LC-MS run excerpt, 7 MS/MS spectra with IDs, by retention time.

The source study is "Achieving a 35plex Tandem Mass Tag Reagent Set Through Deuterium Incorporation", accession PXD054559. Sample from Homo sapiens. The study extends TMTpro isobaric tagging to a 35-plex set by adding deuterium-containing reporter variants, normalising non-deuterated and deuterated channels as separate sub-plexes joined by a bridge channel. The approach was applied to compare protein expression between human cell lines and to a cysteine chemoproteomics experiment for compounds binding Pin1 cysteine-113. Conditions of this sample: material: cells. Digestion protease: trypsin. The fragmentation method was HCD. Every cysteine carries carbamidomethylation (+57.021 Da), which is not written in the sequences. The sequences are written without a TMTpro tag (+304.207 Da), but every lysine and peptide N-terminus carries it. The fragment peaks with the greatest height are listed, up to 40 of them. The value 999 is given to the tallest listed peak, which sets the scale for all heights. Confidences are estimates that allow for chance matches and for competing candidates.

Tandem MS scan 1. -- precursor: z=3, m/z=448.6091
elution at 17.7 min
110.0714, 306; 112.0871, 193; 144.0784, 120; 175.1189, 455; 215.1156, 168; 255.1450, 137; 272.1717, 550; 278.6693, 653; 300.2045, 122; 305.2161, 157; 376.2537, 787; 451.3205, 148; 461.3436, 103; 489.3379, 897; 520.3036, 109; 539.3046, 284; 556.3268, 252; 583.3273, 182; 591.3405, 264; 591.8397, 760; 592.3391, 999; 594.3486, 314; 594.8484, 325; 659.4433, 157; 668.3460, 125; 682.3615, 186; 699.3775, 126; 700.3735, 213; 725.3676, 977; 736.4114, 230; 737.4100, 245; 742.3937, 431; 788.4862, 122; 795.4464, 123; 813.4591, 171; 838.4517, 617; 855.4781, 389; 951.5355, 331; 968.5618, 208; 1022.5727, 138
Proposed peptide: AILGEQRPR
Match confidence: secure, 99%
PTMs: only the fixed ones | Chemical formula: C52[13C]7H103N17[15N]2O16 | Error: +3.6 ppm | Order taken from the database: Q6-R7
Annotation:
110.0714, 306 = none; 112.0871, 193 = imm. R-NH3; 144.0784, 120 = none; 175.1189, 455 = y1; 215.1156, 168 = none; 255.1450, 137 = y2-NH3; 272.1717, 550 = y2; 278.6693, 653 = y4++; 300.2045, 122 = none; 305.2161, 157 = cleaved tag; 376.2537, 787 = b1; 451.3205, 148 = none; 461.3436, 103 = a2; 489.3379, 897 = b2; 520.3036, 109 = none; 539.3046, 284 = y4-NH3; 556.3268, 252 = y4; 583.3273, 182 = none; 591.3405, 264 = none; 591.8397, 760 = none; 592.3391, 999 = none; 594.3486, 314 = none; 594.8484, 325 = none; 659.4433, 157 = b4; 668.3460, 125 = y5-NH3; 682.3615, 186 = none; 699.3775, 126 = none; 700.3735, 213 = none; 725.3676, 977 = y6-NH3; 736.4114, 230 = none; 737.4100, 245 = none; 742.3937, 431 = y6; 788.4862, 122 = b5; 795.4464, 123 = none; 813.4591, 171 = none; 838.4517, 617 = y7-NH3; 855.4781, 389 = y7; 951.5355, 331 = y8-NH3; 968.5618, 208 = y8; 1022.5727, 138 = none

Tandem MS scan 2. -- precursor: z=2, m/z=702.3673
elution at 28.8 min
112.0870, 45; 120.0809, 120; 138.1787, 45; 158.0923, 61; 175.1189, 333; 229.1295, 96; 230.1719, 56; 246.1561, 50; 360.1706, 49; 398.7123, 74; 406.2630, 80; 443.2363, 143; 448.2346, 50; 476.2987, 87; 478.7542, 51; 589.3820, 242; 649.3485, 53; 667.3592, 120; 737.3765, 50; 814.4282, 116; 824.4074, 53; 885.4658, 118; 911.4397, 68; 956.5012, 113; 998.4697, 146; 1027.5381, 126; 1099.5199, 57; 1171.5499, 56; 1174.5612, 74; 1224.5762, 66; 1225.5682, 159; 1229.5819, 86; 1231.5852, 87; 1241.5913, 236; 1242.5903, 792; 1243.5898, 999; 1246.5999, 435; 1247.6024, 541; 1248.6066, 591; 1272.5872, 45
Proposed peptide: TSSSFAAAMAR
Match confidence: secure, 99%
PTMs: only the fixed ones | Chemical formula: C53[13C]7H99N15[15N]2O19S | Error: +0.1 ppm | Order taken from the database: none
Annotation:
112.0870, 45 = imm. R-NH3; 120.0809, 120 = imm. F; 138.1787, 45 = none; 158.0923, 61 = y1-NH3; 175.1189, 333 = y1; 229.1295, 96 = y2-NH3; 230.1719, 56 = none; 246.1561, 50 = y2; 360.1706, 49 = y3-NH3; 398.7123, 74 = none; 406.2630, 80 = b1; 443.2363, 143 = none; 448.2346, 50 = y4; 476.2987, 87 = none; 478.7542, 51 = none; 589.3820, 242 = none; 649.3485, 53 = b4-H2O; 667.3592, 120 = b4; 737.3765, 50 = y7; 814.4282, 116 = b5; 824.4074, 53 = y8; 885.4658, 118 = b6; 911.4397, 68 = y9; 956.5012, 113 = b7; 998.4697, 146 = y10; 1027.5381, 126 = b8; 1099.5199, 57 = none; 1171.5499, 56 = none; 1174.5612, 74 = none; 1224.5762, 66 = none; 1225.5682, 159 = none; 1229.5819, 86 = none; 1231.5852, 87 = none; 1241.5913, 236 = none; 1242.5903, 792 = none; 1243.5898, 999 = none; 1246.5999, 435 = none; 1247.6024, 541 = none; 1248.6066, 591 = none; 1272.5872, 45 = none

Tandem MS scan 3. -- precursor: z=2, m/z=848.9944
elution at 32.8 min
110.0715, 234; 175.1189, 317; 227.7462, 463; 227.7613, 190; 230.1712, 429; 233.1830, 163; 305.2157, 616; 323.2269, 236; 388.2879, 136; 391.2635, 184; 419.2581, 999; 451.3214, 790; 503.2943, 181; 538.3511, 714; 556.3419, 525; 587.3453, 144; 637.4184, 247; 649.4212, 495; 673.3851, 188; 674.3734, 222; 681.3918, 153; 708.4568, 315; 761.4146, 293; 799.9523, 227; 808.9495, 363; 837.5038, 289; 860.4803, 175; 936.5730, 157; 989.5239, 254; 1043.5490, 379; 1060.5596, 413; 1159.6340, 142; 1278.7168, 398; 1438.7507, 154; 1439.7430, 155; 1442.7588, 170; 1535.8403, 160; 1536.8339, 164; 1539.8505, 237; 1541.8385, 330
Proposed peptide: NPASSVEAVSK
Match confidence: secure, 99%
PTMs: only the fixed ones | Chemical formula: C61[13C]14H127N15[15N]4O24 | Error: +5.3 ppm | Order taken from the database: P2-A3
Annotation:
110.0715, 234 = none; 175.1189, 317 = none; 227.7462, 463 = none; 227.7613, 190 = none; 230.1712, 429 = none; 233.1830, 163 = none; 305.2157, 616 = cleaved tag; 323.2269, 236 = none; 388.2879, 136 = none; 391.2635, 184 = a1; 419.2581, 999 = b1; 451.3214, 790 = y1; 503.2943, 181 = y7-H2O++; 538.3511, 714 = y2; 556.3419, 525 = none; 587.3453, 144 = b3; 637.4184, 247 = y3; 649.4212, 495 = none; 673.3851, 188 = none; 674.3734, 222 = b4; 681.3918, 153 = none; 708.4568, 315 = y4; 761.4146, 293 = b5; 799.9523, 227 = none; 808.9495, 363 = none; 837.5038, 289 = y5; 860.4803, 175 = b6; 936.5730, 157 = y6; 989.5239, 254 = b7; 1043.5490, 379 = b8-NH3; 1060.5596, 413 = b8; 1159.6340, 142 = b9; 1278.7168, 398 = y10; 1438.7507, 154 = none; 1439.7430, 155 = none; 1442.7588, 170 = none; 1535.8403, 160 = none; 1536.8339, 164 = none; 1539.8505, 237 = none; 1541.8385, 330 = none

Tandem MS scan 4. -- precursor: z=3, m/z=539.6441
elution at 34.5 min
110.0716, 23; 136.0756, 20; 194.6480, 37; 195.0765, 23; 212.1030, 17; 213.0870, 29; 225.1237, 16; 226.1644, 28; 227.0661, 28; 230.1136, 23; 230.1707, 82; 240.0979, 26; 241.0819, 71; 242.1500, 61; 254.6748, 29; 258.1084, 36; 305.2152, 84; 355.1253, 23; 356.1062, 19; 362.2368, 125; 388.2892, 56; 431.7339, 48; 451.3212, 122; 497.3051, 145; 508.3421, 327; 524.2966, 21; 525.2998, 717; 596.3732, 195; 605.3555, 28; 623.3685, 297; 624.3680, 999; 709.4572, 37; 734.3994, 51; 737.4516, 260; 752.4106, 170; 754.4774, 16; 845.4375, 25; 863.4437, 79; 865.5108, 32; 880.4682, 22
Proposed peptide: GYVLQEDGK
Match confidence: secure, 99%
PTMs: only the fixed ones | Chemical formula: C60[13C]14H119N13[15N]4O22 | Error: +2.3 ppm | Order taken from the database: none
Annotation:
110.0716, 23 = none; 136.0756, 20 = imm. Y; 194.6480, 37 = none; 195.0765, 23 = none; 212.1030, 17 = none; 213.0870, 29 = none; 225.1237, 16 = none; 226.1644, 28 = y1++; 227.0661, 28 = none; 230.1136, 23 = int. QE-CO; 230.1707, 82 = none; 240.0979, 26 = int. QE-H2O; 241.0819, 71 = none; 242.1500, 61 = int. LQ; 254.6748, 29 = y2++; 258.1084, 36 = int. QE; 305.2152, 84 = cleaved tag; 355.1253, 23 = none; 356.1062, 19 = none; 362.2368, 125 = b1; 388.2892, 56 = none; 431.7339, 48 = y5-H2O++; 451.3212, 122 = y1; 497.3051, 145 = a2; 508.3421, 327 = y2; 524.2966, 21 = none; 525.2998, 717 = b2; 596.3732, 195 = a3; 605.3555, 28 = y3-H2O; 623.3685, 297 = y3; 624.3680, 999 = b3; 709.4572, 37 = a4; 734.3994, 51 = y4-H2O; 737.4516, 260 = b4; 752.4106, 170 = y4; 754.4774, 16 = none; 845.4375, 25 = none; 863.4437, 79 = y5-NH3; 865.5108, 32 = b5; 880.4682, 22 = y5

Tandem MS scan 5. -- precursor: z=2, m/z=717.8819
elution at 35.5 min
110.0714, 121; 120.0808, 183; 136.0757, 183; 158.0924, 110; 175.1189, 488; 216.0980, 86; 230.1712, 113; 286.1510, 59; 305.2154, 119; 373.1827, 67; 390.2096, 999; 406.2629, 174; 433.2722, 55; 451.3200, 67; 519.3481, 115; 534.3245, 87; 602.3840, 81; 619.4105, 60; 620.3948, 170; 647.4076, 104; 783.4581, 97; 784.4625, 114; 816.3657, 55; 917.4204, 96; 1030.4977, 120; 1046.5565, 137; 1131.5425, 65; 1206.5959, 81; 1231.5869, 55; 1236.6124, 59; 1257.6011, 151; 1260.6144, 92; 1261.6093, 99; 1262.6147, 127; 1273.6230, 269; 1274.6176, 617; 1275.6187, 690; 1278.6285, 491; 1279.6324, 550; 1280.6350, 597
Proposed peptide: TITYFDSQR
Match confidence: secure, 99%
PTMs: only the fixed ones | Chemical formula: C58[13C]7H100N14[15N]2O20 | Error: +1.2 ppm | Order taken from the database: F5-D6, S7-Q8
Annotation:
110.0714, 121 = none; 120.0808, 183 = imm. F; 136.0757, 183 = imm. Y; 158.0924, 110 = y1-NH3; 175.1189, 488 = y1; 216.0980, 86 = none; 230.1712, 113 = none; 286.1510, 59 = y2-NH3; 305.2154, 119 = cleaved tag; 373.1827, 67 = y3-NH3; 390.2096, 999 = y3; 406.2629, 174 = b1; 433.2722, 55 = none; 451.3200, 67 = none; 519.3481, 115 = b2; 534.3245, 87 = none; 602.3840, 81 = b3-H2O; 619.4105, 60 = none; 620.3948, 170 = b3; 647.4076, 104 = none; 783.4581, 97 = b4; 784.4625, 114 = none; 816.3657, 55 = none; 917.4204, 96 = none; 1030.4977, 120 = none; 1046.5565, 137 = none; 1131.5425, 65 = none; 1206.5959, 81 = none; 1231.5869, 55 = none; 1236.6124, 59 = none; 1257.6011, 151 = none; 1260.6144, 92 = none; 1261.6093, 99 = none; 1262.6147, 127 = none; 1273.6230, 269 = none; 1274.6176, 617 = none; 1275.6187, 690 = none; 1278.6285, 491 = none; 1279.6324, 550 = none; 1280.6350, 597 = none

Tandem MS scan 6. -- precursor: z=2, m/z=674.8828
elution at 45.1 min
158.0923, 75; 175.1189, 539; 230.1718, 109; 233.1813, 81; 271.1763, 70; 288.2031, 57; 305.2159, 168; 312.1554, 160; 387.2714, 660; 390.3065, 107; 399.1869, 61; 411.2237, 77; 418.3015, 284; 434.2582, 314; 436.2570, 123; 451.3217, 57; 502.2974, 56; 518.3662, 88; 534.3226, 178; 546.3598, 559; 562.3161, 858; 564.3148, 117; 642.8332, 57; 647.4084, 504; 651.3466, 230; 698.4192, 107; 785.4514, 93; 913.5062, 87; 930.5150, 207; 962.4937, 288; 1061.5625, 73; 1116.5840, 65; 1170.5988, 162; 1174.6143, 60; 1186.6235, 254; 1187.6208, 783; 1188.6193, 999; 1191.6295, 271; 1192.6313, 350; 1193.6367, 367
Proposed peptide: MQSPVDVIR
Match confidence: secure, 99%
PTMs: only the fixed ones | Chemical formula: C52[13C]7H102N14[15N]2O17S | Error: +0.4 ppm | Order taken from the database: P4-V5
Annotation:
158.0923, 75 = y1-NH3; 175.1189, 539 = y1; 230.1718, 109 = none; 233.1813, 81 = none; 271.1763, 70 = y2-NH3; 288.2031, 57 = y2; 305.2159, 168 = cleaved tag; 312.1554, 160 = int. PVD; 387.2714, 660 = y3; 390.3065, 107 = none; 399.1869, 61 = int. SPVD; 411.2237, 77 = int. PVDV; 418.3015, 284 = none; 434.2582, 314 = none; 436.2570, 123 = b1; 451.3217, 57 = none; 502.2974, 56 = y4; 518.3662, 88 = none; 534.3226, 178 = none; 546.3598, 559 = none; 562.3161, 858 = none; 564.3148, 117 = b2; 642.8332, 57 = none; 647.4084, 504 = none; 651.3466, 230 = b3; 698.4192, 107 = y6; 785.4514, 93 = y7; 913.5062, 87 = y8; 930.5150, 207 = none; 962.4937, 288 = b6; 1061.5625, 73 = b7; 1116.5840, 65 = none; 1170.5988, 162 = none; 1174.6143, 60 = none; 1186.6235, 254 = none; 1187.6208, 783 = none; 1188.6193, 999 = none; 1191.6295, 271 = none; 1192.6313, 350 = none; 1193.6367, 367 = none

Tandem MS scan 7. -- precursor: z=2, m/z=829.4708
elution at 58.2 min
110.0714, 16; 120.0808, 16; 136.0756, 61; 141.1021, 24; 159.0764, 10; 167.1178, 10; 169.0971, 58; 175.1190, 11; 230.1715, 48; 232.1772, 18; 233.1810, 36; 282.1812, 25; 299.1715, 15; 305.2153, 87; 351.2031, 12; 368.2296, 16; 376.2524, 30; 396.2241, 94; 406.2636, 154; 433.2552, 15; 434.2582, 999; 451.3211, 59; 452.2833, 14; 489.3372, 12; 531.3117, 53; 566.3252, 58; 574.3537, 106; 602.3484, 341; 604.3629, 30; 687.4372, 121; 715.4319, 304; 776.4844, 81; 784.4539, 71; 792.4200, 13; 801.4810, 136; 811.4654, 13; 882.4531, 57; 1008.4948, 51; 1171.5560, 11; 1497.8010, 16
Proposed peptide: AIDYDPLDK
Match confidence: probable, 90%
PTMs: only the fixed ones | Chemical formula: C63[13C]14H122N12[15N]4O23 | Error: +3.1 ppm | Order taken from the database: Y4-D5, P6-D8
Annotation:
110.0714, 16 = none; 120.0808, 16 = none; 136.0756, 61 = imm. Y; 141.1021, 24 = none; 159.0764, 10 = none; 167.1178, 10 = none; 169.0971, 58 = none; 175.1190, 11 = none; 230.1715, 48 = none; 232.1772, 18 = none; 233.1810, 36 = none; 282.1812, 25 = none; 299.1715, 15 = none; 305.2153, 87 = cleaved tag; 351.2031, 12 = none; 368.2296, 16 = none; 376.2524, 30 = b1; 396.2241, 94 = none; 406.2636, 154 = none; 433.2552, 15 = none; 434.2582, 999 = none; 451.3211, 59 = y1; 452.2833, 14 = none; 489.3372, 12 = b2; 531.3117, 53 = none; 566.3252, 58 = none; 574.3537, 106 = none; 602.3484, 341 = none; 604.3629, 30 = b3; 687.4372, 121 = none; 715.4319, 304 = none; 776.4844, 81 = y4; 784.4539, 71 = none; 792.4200, 13 = none; 801.4810, 136 = none; 811.4654, 13 = none; 882.4531, 57 = b5; 1008.4948, 51 = none; 1171.5560, 11 = none; 1497.8010, 16 = none